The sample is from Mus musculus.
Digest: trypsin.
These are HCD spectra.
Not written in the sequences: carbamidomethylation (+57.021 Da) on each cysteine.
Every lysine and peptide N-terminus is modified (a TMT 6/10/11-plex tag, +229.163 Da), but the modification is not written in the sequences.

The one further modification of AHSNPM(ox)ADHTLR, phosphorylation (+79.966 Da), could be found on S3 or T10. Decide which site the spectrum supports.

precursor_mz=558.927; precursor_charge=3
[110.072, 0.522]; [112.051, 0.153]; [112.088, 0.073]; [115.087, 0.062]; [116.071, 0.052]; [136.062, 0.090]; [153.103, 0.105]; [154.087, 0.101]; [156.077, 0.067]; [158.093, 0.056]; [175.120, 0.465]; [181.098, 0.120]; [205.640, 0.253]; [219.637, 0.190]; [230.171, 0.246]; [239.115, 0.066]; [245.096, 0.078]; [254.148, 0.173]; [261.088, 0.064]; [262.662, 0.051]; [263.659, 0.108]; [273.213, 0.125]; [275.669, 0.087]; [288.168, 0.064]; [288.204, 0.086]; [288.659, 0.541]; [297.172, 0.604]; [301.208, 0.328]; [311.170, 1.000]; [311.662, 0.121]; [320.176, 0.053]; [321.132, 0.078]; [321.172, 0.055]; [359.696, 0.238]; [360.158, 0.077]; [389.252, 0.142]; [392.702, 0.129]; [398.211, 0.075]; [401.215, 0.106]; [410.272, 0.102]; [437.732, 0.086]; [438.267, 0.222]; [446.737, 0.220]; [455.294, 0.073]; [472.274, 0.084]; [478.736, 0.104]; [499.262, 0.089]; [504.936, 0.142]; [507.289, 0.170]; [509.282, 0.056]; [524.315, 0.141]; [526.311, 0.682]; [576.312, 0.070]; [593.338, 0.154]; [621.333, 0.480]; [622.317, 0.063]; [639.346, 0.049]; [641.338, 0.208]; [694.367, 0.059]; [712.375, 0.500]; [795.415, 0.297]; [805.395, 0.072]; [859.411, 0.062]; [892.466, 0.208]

AHS(ph)NPM(ox)ADHTLR, with S3 as the site. When tested against y(4) at 526.311, y(5) at 641.338 and y(6) at 712.375, the placement at S3 holds and the placement at T10 does not.

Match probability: 0.99
Identified fragments: 311.170 b(4)-H3PO4 2+; 526.311 y(4); 110.072 imm. H; 712.375 y(6); 621.333 b(4)-H3PO4; 175.120 y(1); 301.208 b(1); 795.415 y(7)-CH4SO; 230.171 tag ion; 359.696 b(5)-H3PO4 2+; 438.267 b(2); 446.737 y(8)-CH4SO 2+; 892.466 y(8)-CH4SO; 641.338 y(5); 219.637 b(2) 2+; 254.148 b(3)-H3PO4 2+; 507.289 b(3)-H3PO4; 389.252 y(3); 273.213 a(1); 263.659 y(4) 2+; 478.736 y(8) 2+; 410.272 a(2); 288.204 y(2); 245.096 int. PM(ox); 360.158 b(4) 2+; 112.088 imm. R-NH3; 239.115 int. HT; 859.411 y(7); 694.367 y(6)-H2O; 509.282 y(4)-NH3; 158.093 y(1)-NH3; 321.172 y(5) 2+